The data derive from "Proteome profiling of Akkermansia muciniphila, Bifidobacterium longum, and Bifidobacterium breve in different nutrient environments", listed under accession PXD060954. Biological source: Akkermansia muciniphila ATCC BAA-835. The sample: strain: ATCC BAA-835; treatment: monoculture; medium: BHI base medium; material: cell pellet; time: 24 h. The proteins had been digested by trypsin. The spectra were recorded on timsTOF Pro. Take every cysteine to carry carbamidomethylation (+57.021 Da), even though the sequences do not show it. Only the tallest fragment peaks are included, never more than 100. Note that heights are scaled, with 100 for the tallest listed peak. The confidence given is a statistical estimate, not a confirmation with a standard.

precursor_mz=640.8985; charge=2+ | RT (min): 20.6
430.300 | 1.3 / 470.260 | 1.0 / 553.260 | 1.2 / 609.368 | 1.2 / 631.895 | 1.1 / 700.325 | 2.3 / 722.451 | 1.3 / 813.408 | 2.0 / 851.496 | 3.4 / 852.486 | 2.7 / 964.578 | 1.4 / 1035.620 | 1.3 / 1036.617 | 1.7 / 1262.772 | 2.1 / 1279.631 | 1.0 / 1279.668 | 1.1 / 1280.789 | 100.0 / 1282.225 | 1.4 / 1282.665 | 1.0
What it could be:
* RPELLLELAVK (highly likely)
Modifications: none
Elemental formula: C59H105N15O16
Precursor error: -3.1 ppm
Fragment annotation: 1280.79 prec, 851.50 b7, 964.58 b8, 430.30 y4, 722.45 b6, 1035.62 b9, 609.37 b5, 631.90 prec-H2O++
Apparently also in the isolation window: LGADLLFEYNK (2+), giving 470.26 b5, 553.26 y4, 700.33 y5, 813.41 y6